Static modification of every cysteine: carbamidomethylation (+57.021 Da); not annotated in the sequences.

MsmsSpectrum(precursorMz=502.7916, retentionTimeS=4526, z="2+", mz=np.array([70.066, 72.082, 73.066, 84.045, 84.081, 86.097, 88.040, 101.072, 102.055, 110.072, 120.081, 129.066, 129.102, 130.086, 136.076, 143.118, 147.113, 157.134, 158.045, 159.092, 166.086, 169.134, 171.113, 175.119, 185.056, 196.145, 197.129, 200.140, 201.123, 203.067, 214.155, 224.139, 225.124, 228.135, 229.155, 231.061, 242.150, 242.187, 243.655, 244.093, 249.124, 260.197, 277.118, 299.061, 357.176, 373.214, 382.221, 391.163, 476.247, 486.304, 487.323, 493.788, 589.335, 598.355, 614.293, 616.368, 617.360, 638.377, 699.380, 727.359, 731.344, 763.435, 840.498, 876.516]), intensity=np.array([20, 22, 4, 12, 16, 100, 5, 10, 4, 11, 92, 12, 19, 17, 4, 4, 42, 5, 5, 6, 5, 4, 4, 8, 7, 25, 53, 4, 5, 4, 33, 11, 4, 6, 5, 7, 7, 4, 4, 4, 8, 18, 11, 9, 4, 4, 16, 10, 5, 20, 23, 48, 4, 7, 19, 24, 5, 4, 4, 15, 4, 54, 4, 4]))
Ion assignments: y1 +K = 147.113 | y2 +L = 260.197 | y4 +NL = 487.323 | y5 +E = 616.368 | y6 +F = 763.435 | y6(2+) = 382.221 | y7 +I = 876.516 | b2 +QI = 242.150 | y1-18 = 129.102 | y1-17 = 130.086 | y2-18 = 242.187 | y5-18 = 598.355 | y6-18(2+) = 373.214 | b2-18 = 224.139 | b2-17 = 225.124 | b5-18 = 614.293 | a1 = 101.072 | a2 = 214.155 | precursor-18(2+) = 493.788 | int NL-28 = 200.140 | int NL = 228.135 | int EN = 244.093 | int FE-28 = 249.124 | int FE = 277.118 | int ENL = 357.176 | int FEN = 391.163 | Imm-E-18 = 84.045 | Imm-K-17 = 84.081 | Imm-L/I = 86.097 | Imm-E = 102.055 | Imm-F = 120.081
Putative IDs:
1) QIFENLLK, firm, 99%
Modified residues: none
Elemental formula: C47H77N11O13
Matched intensity: 68%
Bonds covered: 6 of 7
Measured neutral mass: 1003.569 Da

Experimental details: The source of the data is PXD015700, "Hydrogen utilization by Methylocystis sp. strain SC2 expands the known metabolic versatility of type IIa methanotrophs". Biological source: Methylocystis hydrogenophila. Experimental condition: strain: SC2; material: cells. Enzyme: trypsin. Acquired on Q Exactive.